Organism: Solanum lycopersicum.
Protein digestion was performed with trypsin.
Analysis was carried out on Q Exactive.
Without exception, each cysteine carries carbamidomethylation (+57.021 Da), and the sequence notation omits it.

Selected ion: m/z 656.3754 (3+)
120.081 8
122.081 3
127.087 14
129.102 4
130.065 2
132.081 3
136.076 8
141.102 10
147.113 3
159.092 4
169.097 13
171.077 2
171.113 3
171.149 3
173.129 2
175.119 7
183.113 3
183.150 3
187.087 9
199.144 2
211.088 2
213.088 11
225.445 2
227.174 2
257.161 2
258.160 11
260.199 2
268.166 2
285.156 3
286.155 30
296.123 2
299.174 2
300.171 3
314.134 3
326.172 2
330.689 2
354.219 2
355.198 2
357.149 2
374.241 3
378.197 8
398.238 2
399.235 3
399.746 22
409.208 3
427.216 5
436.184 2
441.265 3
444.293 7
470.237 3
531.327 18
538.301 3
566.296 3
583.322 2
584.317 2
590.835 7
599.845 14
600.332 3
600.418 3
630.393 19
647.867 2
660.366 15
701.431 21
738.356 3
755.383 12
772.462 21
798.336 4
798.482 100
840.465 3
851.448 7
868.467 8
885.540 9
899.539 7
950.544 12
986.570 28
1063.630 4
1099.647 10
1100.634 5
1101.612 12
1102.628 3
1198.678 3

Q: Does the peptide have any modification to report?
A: No modifications to list.

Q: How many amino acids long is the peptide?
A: Number of residues: 19.

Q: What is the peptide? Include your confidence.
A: VWIGQNGLLSTPAVSAVVR
Est. probability: 99%

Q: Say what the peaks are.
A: 141.102 internal-PA-CO, 159.092 Imm-W, 169.097 internal-PA, 171.113 internal-IG, 171.149 internal-VV-CO, 175.119 y1, 199.144 internal-VV, 227.174 internal-LL, 257.161 y2-NH3, 258.160 a2, 268.166 internal-PAV, 285.156 internal-NGL, 286.155 b2, 299.174 internal-IGQ, 300.171 internal-WI, 355.198 internal-PAVS, 357.149 internal-GQNG, 398.238 internal-NGLL, 399.235 b3, 399.746 y8++, 441.265 y9-H2O++, 444.293 y4, 531.327 y5, 584.317 b5, 630.393 y6, 701.431 y7, 738.356 b7-NH3, 755.383 b7, 798.482 y8, 851.448 b8-NH3, 868.467 b8, 899.539 y9, 986.570 y10, 1099.647 y11

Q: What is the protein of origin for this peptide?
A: phosphoglucomutase (alpha-D-glucose-1,6-bisphosphate-dependent) (LOC101267885, A0A3Q7G087), residues 87 to 105.

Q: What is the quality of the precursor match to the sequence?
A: The error is +2.2 ppm relative to the theoretical m/z of 656.3739.

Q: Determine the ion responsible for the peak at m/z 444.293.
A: The identity of the m/z 444.293 peak is y4: the last 4 residues (AVVR), charge 1+.

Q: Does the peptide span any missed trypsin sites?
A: The peptide contains none.